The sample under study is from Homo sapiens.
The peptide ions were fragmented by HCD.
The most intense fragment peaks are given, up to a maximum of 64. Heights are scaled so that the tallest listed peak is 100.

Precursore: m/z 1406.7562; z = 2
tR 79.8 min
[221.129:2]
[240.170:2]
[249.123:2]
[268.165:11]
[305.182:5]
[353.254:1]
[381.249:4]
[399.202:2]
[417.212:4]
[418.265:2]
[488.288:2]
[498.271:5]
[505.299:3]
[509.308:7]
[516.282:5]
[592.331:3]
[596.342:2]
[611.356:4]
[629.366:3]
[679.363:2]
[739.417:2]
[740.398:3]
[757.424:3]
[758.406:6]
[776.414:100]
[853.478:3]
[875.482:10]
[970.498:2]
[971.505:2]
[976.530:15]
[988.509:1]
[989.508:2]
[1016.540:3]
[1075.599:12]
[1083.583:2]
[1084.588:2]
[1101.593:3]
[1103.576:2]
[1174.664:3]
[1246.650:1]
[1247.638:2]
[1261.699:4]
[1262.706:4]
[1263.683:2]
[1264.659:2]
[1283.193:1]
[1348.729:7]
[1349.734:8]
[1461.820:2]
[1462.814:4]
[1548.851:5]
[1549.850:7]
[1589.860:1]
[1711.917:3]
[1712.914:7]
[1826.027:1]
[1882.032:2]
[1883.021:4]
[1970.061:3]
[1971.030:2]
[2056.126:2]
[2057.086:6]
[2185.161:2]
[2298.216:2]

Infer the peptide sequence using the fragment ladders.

A neutral mass of 2811.498 Da follows from the precursor at m/z 1406.7562 with charge 2+.

y series, C-terminal end first, starting from the mass of water plus a proton (19.018):
y? 305.182: +286.164 = a gap, left open
y? 418.265: +113.083 = L/I
y? 505.299: +87.034 = S
y? 592.331: +87.032 = S
y? 679.363: +87.032 = S
y? 776.414: +97.051 = P
y? 875.482: +99.068 = V
y? 976.530: +101.048 = T
y? 1075.599: +99.069 = V
y? 1174.664: +99.065 = V
y? 1261.699: +87.035 = S
y? 1348.729: +87.030 = S
y? 1461.820: +113.091 = L/I
y? 1548.851: +87.031 = S
y? 1711.917: +163.066 = Y
y? 1882.032: +170.115 = tentatively A + V, or G + L/I, order unknown
Step from the final y ion to the whole peptide (MH+): 930.47 = a gap, left open

In the b series, reading runs from the N-terminus and begins at a proton (1.007):
b2 249.123: +248.116 = tentatively F + T, order unknown
b4 417.212: +168.089 = tentatively A + P, order unknown
b5 516.282: +99.070 = V
b6 629.366: +113.084 = L/I
b7 757.424: +128.058 = Q
b? 988.509: +231.085 = tentatively A + C(+57.02), order unknown
b? 1101.593: +113.084 = L/I
b? 1264.659: +163.066 = Y

Across the two ladders, b 757.424 to the complement of y 1882.032: 174.06 = a gap consistent with S + S
Across the two ladders, b 988.509 to the complement of y 1882.032: 57.03 = G

Result: [248.116 Da][168.089 Da]VLQ[174.06 Da]GLYSLSSVVTVPSSSL[286.164 Da], incomplete where a mass is shown. Read L as L or I.

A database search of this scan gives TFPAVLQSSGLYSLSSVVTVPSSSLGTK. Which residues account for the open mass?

The gap of 248.116 is TF, calculated 248.116.
The gap of 168.089 is PA, calculated 168.090.
The gap of 174.06 is SS, calculated 174.064.
The gap of 286.164 is GTK, calculated 286.164.
The whole peptide comes to 2811.491 Da, against 2811.498 measured.

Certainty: secure, 99%
Identified fragments: a2 at 221.129, b2 at 249.123, int(PAV) at 268.165, y3 at 305.182, int(PAVL) at 381.249, b4-18 at 399.202, b4 at 417.212, y4 at 418.265, a5 at 488.288, b5-18 at 498.271, y5 at 505.299, int(PAVLQ) at 509.308, b5 at 516.282, y6 at 592.331, int(PAVLQS) at 596.342, b6-18 at 611.356, b6 at 629.366, y7 at 679.363, b7-18 at 739.417, b7-17 at 740.398, b7 at 757.424, y8-18 at 758.406, y8 at 776.414, y9 at 875.482, b10-18 at 970.498, b10-18 isotope at 971.505, y10 at 976.530, b10 at 988.509, b10 isotope at 989.508, y11 at 1075.599, b11-18 at 1083.583, b11-18 isotope at 1084.588, b11 at 1101.593, y12 at 1174.664, b12-18 at 1246.650, b12-17 at 1247.638, y13 at 1261.699, y13 isotope at 1262.706, b12 at 1264.659, y14 at 1348.729, y14 isotope at 1349.734, y15 at 1461.820, y16 at 1548.851, y16 isotope at 1549.850, y17 at 1711.917, y19 at 1882.032